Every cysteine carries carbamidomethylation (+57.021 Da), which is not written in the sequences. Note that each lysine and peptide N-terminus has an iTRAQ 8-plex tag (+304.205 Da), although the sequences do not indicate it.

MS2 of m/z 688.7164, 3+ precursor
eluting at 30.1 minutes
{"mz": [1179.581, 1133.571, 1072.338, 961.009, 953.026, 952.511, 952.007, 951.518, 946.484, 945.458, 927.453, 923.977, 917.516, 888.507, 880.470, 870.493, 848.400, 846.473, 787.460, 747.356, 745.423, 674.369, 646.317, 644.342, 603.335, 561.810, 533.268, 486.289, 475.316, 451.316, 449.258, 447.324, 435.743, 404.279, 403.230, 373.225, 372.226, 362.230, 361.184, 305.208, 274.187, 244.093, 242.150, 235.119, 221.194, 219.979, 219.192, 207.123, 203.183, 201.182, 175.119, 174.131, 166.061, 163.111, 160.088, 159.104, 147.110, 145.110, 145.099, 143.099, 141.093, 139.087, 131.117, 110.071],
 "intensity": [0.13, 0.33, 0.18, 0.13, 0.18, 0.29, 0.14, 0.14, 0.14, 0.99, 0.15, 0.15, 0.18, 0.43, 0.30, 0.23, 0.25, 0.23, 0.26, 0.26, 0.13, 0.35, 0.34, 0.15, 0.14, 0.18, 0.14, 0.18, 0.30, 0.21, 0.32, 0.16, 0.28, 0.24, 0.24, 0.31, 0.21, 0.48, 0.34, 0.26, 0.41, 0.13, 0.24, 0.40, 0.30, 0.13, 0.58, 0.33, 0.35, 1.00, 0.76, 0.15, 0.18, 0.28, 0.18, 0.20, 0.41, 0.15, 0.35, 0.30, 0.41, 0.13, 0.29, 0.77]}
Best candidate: GIHEEMLKDEVR (confidence 0.55)
Measured neutral mass: 2063.127 Da
Matched peaks:
y1+ 175.119
y2+ 274.187
y3+ 403.230
b1+ 362.230
b2+ 475.316
a2+ 447.324
immonium H 110.071

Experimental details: The sample was prepared from Penaeus vannamei. Sample details: material: hepatopancreas; treatment: white spot syndrome virus infection; time: 12 h post infection. Protease: trypsin. Measured on Q Exactive HF.